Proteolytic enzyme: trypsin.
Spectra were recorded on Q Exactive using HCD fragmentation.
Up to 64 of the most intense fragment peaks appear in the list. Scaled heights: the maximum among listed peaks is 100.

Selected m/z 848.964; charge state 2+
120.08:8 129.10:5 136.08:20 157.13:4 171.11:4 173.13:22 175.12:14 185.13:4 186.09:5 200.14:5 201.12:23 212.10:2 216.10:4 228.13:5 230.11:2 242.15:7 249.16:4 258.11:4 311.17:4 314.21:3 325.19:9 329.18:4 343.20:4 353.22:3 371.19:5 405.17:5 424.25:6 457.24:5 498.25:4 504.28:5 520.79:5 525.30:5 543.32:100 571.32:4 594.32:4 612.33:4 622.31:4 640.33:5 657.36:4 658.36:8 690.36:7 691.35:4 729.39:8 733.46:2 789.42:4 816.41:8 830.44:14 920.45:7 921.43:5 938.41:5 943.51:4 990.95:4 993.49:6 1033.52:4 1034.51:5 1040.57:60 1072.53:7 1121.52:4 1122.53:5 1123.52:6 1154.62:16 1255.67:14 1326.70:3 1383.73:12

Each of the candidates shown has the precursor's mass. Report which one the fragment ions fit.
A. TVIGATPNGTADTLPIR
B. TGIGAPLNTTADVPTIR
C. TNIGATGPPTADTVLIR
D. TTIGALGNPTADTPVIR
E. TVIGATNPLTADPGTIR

E fits best. Count the b and y ions that match: 8 for A, 2 for B, 4 for C, 1 for D and 15 for E.

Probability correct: 0.99
Fragment assignments: {"171.11": "internal IG", "173.13": "a2", "175.12": "y1", "201.12": "b2", "212.10": "internal NP", "216.10": "internal TN", "230.11": "internal GAT", "242.15": "internal IGA", "314.21": "b3", "325.19": "internal NPL", "343.20": "internal IGAT", "353.22": "b4-18", "424.25": "b5-18", "520.79": "y10^2", "525.30": "b6-18", "543.32": "y5", "640.33": "b7-17", "657.36": "b7", "658.36": "y6", "729.39": "y7", "830.44": "y8", "943.51": "y9", "1040.57": "y10", "1154.62": "b12", "1255.67": "y12", "1326.70": "y13", "1383.73": "y14"}